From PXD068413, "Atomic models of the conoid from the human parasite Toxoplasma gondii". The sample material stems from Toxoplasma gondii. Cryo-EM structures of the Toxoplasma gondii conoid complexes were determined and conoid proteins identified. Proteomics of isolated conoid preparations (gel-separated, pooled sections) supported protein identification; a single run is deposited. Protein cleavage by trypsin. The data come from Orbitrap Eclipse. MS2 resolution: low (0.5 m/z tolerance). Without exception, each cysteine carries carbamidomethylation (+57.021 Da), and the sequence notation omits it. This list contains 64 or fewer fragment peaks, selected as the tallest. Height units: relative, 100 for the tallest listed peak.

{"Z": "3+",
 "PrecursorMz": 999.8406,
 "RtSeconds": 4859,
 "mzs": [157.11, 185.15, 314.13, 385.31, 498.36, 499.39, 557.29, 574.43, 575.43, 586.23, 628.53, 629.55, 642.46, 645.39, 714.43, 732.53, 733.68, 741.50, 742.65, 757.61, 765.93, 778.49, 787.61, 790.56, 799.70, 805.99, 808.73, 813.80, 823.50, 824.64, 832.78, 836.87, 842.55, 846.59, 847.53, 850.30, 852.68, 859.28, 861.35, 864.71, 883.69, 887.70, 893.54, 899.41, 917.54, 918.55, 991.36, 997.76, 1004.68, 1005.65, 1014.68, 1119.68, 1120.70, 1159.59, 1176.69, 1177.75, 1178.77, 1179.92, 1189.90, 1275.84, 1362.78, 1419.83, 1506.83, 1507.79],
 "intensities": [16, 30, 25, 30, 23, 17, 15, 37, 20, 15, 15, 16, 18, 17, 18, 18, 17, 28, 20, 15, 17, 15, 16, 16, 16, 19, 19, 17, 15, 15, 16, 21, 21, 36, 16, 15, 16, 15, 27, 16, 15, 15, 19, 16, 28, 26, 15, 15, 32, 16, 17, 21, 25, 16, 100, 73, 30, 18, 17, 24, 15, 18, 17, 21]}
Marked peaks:
* 574.43 = y6
* 645.39 = y7
* 732.53 = y8
* 846.59 = y9
* 917.54 = y10
* 1004.68 = y11
* 1119.68 = y12
* 1176.69 = y13
* 1362.78 = y15
* 1419.83 = y16
* 1506.83 = y17
* 185.15 = b2
* 314.13 = b3
* 385.31 = b4
* 498.36 = b5
* 642.46 = b7
* 741.50 = b8
* 842.55 = b9
* 1014.68 = b11
* 997.76 = b22^2
* 1275.84 = y14 or b29-18^2
* 847.53 = y9 isotope
* 1005.65 = y11 isotope
Putative peptide: ALEALSGVTTAYVGSASGSVGDSANSASGAVLK 99%
Molecular formula: C126H209N35O49
Theoretical neutral mass: 2996.4938 Da
Precursor mass error: +2.0 ppm
Explained intensity: 44%
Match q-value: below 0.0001
Protein match: non-specific serine/threonine protein kinase (TGME49_229630, S8F350)
Residues whose order the peaks leave open: A1-L2, S6-G7, T10-A11, Y12-A16, S19-V20, S28-K33